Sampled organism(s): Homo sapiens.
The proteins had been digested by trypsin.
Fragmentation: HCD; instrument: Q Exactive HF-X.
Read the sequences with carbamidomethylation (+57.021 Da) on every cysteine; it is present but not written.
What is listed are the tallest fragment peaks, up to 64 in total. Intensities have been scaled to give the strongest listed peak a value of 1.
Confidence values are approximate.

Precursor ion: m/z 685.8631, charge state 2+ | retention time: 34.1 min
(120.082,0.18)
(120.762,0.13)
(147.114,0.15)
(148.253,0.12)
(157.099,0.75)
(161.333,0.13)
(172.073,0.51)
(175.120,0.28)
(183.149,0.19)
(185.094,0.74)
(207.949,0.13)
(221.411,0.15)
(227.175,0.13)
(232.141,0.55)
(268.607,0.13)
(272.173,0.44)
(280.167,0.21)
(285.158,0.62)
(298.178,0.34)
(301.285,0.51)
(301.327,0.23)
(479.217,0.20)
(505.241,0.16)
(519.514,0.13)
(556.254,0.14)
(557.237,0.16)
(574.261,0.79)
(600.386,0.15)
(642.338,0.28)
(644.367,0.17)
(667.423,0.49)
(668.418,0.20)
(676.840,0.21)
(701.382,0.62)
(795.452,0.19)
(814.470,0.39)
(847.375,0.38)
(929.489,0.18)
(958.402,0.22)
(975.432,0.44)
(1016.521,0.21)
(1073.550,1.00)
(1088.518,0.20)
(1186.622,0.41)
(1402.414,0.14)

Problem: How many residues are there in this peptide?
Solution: Number of residues: 13.

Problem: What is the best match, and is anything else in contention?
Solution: {"SPLGSDLGPQMLR": "99%"}

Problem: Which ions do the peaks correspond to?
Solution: a2 (157.099), y1 (175.120), b2 (185.094), b3-H2O (280.167), b3 (298.178), y12++ (642.338), y5 (644.367), y6 (701.382), y7 (814.470), y8 (929.489), y9 (1016.521), y10 (1073.550), y11 (1186.622)